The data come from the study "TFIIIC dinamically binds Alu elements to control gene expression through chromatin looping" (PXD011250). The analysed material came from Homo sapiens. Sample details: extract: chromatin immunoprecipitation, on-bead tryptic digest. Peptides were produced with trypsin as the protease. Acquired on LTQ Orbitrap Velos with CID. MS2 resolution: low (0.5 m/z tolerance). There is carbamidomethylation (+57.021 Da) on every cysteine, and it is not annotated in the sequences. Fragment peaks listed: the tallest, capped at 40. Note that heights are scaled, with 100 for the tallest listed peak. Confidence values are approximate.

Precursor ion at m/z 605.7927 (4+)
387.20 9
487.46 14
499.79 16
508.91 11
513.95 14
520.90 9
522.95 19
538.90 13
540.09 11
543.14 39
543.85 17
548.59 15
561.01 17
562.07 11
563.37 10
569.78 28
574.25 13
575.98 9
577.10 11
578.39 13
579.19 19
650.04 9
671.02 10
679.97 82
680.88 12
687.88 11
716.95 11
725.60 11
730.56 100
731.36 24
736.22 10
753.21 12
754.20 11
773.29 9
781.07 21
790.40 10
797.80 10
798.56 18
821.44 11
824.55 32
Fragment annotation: b7++ = 387.20 | y12++ = 679.97 | y13++ = 730.56 | b7 = 773.29 | y14++ = 781.07 | y15++ = 824.55
Top candidate: GSAHLFCSTTCLSSFSHKPAPK (confidence 0.90)
Modifications: only the fixed ones
Calculated mass: 2419.1413 Da
Error: +0.2 ppm
Intensity explained: 35%
Bond coverage: 4 of 21
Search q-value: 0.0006
Taxon: Homo sapiens
Order not shown by the fragments: G1-C7, C11-K22